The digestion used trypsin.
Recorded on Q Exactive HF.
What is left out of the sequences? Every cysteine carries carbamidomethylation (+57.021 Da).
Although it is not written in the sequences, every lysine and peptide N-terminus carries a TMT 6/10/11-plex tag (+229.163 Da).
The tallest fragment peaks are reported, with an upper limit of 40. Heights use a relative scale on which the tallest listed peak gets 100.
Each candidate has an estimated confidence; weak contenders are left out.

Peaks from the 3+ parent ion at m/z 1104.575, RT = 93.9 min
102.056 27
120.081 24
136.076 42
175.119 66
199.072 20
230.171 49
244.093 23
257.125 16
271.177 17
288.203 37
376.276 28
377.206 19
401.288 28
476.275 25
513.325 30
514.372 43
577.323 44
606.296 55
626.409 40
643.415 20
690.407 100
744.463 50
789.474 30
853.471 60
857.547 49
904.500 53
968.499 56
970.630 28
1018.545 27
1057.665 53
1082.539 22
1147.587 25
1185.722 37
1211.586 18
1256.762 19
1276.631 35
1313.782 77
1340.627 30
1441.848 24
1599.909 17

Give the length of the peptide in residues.
The peptide has 28 residues.

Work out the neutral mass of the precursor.
3310.703 Da, calculated as (m/z − 1.00728) × 3.

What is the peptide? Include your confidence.
M[+15.9949]VTLYDNEEVGSESAQGAQSLLTELILR
Confidence in the match: firm, 99%
Other contenders: none

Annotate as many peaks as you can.
y1 at 175.119 | y2 at 288.203 | y3 at 401.288 | y4 at 514.372 | y5 at 643.415 | y6 at 744.463 | y7 at 857.547 | y8 at 970.630 | y9 at 1057.665 | y10 at 1185.722 | y11 at 1256.762 | y12 at 1313.782 | y13 at 1441.848 | y15 at 1599.909 | b1 at 377.206 | b2 at 476.275 | b3 at 577.323 | b4 at 690.407 | b5 at 853.471 | b6 at 968.499 | b7 at 1082.539 | b8 at 1211.586 | b9 at 1340.627 | y2-NH3 at 271.177 | b3-CH4SO at 513.325 | b4-CH4SO at 626.409 | b5-CH4SO at 789.474 | b6-CH4SO at 904.500 | b7-CH4SO at 1018.545 | b8-CH4SO at 1147.587 | b9-CH4SO at 1276.631 | NE internal at 244.093 | AQG internal at 257.125 | imm. E at 102.056 | imm. Y at 136.076 | intact tag at 230.171